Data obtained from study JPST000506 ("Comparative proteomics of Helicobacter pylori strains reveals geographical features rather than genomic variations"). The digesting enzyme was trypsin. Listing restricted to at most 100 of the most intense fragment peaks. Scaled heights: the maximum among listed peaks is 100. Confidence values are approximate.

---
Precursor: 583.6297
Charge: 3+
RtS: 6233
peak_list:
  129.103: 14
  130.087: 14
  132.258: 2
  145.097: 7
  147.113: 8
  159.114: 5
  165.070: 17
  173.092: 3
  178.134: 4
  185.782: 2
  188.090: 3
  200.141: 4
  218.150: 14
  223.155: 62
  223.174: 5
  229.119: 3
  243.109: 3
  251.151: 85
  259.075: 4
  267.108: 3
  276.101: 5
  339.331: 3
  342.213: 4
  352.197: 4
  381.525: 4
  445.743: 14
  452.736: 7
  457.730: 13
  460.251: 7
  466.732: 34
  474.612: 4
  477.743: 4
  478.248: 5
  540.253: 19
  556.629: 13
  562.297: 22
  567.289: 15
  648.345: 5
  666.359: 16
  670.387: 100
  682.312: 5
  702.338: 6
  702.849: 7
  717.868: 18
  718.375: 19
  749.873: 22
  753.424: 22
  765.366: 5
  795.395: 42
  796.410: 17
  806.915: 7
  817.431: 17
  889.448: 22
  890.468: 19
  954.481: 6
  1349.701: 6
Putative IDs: {"HLTSQVEHM[Oxidation]PLNQAK": "99%"}
Modified residues: oxidation on M9 | Formula: C74H121N23O24S | Calculated monoisotopic mass: 1747.8676 Da | Precursor error: -0.2 ppm | Bonds covered: 11 of 14 | Organism: Helicobacter pylori | Precursor neutral mass: 1747.867 Da | Order not shown by the fragments: H1-L2, S4-Q5, P10-L11
Marked peaks:
mz,ion
670.387,y6+
251.151,b2+
223.155,a2+
795.395,b7+
466.732,b8++
562.297,precursor-CH4SO+++
749.873,y13++
753.424,y7-CH4SO+
540.253,b9++
718.375,y13-CH4SO++ isotope
717.868,y13-CH4SO++
817.431,y7+
666.359,b6+
567.289,b5+
445.743,y8-CH4SO++
130.087,y1-NH3+
218.150,y2+
129.103,y1-H2O+
457.730,b8-H2O++
147.113,y1+
460.251,y4+
954.481,y8+
702.338,b12++
478.248,y8++ isotope
648.345,b6-H2O+
477.743,y8++
352.197,b3+
200.141,y2-H2O+
243.109,internal-NQ
267.108,internal-EH
229.119,internal-VE